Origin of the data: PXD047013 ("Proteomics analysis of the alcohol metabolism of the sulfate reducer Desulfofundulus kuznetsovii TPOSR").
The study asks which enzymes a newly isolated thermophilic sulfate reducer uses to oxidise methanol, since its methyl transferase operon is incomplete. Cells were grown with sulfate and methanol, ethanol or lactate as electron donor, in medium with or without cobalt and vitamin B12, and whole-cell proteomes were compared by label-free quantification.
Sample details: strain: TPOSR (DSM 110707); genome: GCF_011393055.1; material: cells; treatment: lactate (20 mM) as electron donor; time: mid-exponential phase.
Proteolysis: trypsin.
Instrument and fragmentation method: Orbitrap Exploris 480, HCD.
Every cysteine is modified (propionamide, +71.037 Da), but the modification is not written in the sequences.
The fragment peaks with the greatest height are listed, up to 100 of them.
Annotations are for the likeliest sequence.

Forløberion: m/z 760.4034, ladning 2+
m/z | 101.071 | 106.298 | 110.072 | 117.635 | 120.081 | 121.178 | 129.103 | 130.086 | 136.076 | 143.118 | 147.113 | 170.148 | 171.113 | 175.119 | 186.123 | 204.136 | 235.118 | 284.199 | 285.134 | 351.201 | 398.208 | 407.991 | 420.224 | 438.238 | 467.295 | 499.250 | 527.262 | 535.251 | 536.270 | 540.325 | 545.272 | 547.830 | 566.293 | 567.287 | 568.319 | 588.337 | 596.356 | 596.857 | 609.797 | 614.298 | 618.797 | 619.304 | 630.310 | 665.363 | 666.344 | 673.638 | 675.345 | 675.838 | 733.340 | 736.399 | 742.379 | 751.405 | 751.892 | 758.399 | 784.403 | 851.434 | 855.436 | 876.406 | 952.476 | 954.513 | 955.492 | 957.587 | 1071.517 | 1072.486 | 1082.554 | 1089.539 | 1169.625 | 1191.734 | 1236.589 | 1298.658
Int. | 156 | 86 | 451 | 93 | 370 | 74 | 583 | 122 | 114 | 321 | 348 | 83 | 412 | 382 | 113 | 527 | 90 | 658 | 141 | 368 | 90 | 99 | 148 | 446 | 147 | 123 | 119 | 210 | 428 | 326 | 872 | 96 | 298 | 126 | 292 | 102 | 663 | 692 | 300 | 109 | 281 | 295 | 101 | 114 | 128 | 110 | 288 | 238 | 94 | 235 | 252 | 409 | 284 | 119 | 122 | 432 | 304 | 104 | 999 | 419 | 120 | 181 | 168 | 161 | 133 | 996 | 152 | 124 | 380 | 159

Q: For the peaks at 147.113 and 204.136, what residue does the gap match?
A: Gap 57.023: glycine (G), residue mass 57.021.

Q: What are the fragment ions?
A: 101.07 [Q immonium]; 110.07 [H immonium]; 120.08 [F immonium]; 129.10 [y1-H2O]; 130.09 [y1-NH3]; 143.12 [a2]; 147.11 [y1]; 171.11 [b2]; 186.12 [y2-H2O]; 204.14 [y2]; 284.20 [b3]; 285.13 [int FH]; 351.20 [y3]; 420.22 [y4-H2O]; 438.24 [y4]; 536.27 [y10-H2O^2+]; 545.27 [y10^2+]; 566.29 [y5]; 568.32 [b5]; 609.80 [y11-H2O^2+]; 618.80 [y11^2+]; 619.30 [y11^2+ isotope]; 665.36 [y6]; 666.34 [y12-H2O^2+]; 675.35 [y12^2+]; 736.40 [y7]; 751.41 [precursor-H2O^2+]; 751.89 [precursor-NH3^2+]; 784.40 [b7]; 851.43 [y8]; 855.44 [b8]; 952.48 [y9]; 954.51 [b9]; 1071.52 [y10-H2O]; 1072.49 [y10-NH3]; 1082.55 [b10]; 1089.54 [y10]; 1236.59 [y11]; 1298.66 [b12-H2O]

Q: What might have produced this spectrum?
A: GILFHTDAVQSFGK [confident]

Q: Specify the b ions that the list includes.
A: b2, b3, b5, b7, b8, b9 and b10.

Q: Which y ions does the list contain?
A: y1, y2, y3, y4, y5, y6, y7, y8, y9, y10, y11 and y12.